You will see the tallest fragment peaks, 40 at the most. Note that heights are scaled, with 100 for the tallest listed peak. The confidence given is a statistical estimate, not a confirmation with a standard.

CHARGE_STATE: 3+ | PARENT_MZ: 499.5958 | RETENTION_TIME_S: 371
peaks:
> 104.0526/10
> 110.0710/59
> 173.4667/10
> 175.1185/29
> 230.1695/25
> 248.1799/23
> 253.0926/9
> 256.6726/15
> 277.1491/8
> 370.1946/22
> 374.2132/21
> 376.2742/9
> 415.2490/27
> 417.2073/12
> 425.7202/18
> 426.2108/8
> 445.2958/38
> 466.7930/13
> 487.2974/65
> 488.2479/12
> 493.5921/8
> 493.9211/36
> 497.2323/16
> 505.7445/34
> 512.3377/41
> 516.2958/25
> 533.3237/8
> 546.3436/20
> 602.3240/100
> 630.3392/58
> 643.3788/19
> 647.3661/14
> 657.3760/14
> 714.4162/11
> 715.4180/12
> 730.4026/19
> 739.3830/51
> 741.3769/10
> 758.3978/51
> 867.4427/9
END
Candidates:
1) [TMT6plex]-GQTNQHDLAQR 99%
Calculated mass: 1495.7694 Da | Error: -2.6 ppm | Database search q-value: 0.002 | Species: Chaetomium thermophilum
Peak annotations: 602.3240 = y5 | 487.2974 = y4 | 110.0710 = imm(H) | 630.3392 = b4 | 739.3830 = y6 | 758.3978 = b5 | 493.9211 = p-NH3^3 | 505.7445 = b7^2 | 175.1185 = y1 | 415.2490 = b2 | 230.1695 = intact tag | 516.2958 = b3 | 370.1946 = y6^2 | 374.2132 = y3 | 730.4026 = a5 | 497.2323 = b7-NH3^2 | 741.3769 = b5-NH3 | 867.4427 = y7 | 253.0926 = internal HD | 493.5921 = p-H2O^3

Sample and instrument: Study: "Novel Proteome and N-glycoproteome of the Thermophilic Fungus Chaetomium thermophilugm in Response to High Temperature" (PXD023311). The sample derives from Thermochaetoides thermophila. Conditions of this sample: strain: CGMCC 3.17990; material: mycelium; medium: CCM medium; time: 3 days growth; temperature: 30, 50 and 55 °C mixed in one TMT set; fraction: 9. The peptides come from proteins digested with trypsin. Instrument and fragmentation method: Q Exactive Plus, HCD.